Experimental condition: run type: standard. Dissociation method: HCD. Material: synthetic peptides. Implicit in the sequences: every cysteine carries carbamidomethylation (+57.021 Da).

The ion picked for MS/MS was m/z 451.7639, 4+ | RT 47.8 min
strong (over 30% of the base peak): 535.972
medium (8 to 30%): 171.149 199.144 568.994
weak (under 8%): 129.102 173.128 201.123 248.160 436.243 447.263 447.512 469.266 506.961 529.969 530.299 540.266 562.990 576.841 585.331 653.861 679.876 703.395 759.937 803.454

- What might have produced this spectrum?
  VVSLVHFLLQKYETK (99%)

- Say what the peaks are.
  y2 at 248.160, y4 at 540.266, y9²⁺ at 585.331, y10²⁺ at 653.861, y10³⁺ at 436.243, y11²⁺ at 703.395, y11³⁺ at 469.266, y12²⁺ at 759.937, y12³⁺ at 506.961, y13²⁺ at 803.454, y13³⁺ at 535.972, y14³⁺ at 568.994, b2 at 199.144, y1-H2O at 129.102, a2 at 171.149, parent-H2O⁴⁺ at 447.263, parent-NH3⁴⁺ at 447.512, int SL-CO at 173.128, int SL at 201.123

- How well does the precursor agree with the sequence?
  Using the theoretical m/z of 451.7646, one obtains an error of -1.6 ppm.

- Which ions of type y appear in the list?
  y2, y4, y9, y10, y11, y12, y13 and y14.

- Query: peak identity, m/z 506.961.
  The ion y12³⁺ accounts for m/z 506.961: the last 12 residues (LVHFLLQKYETK), charge 3+.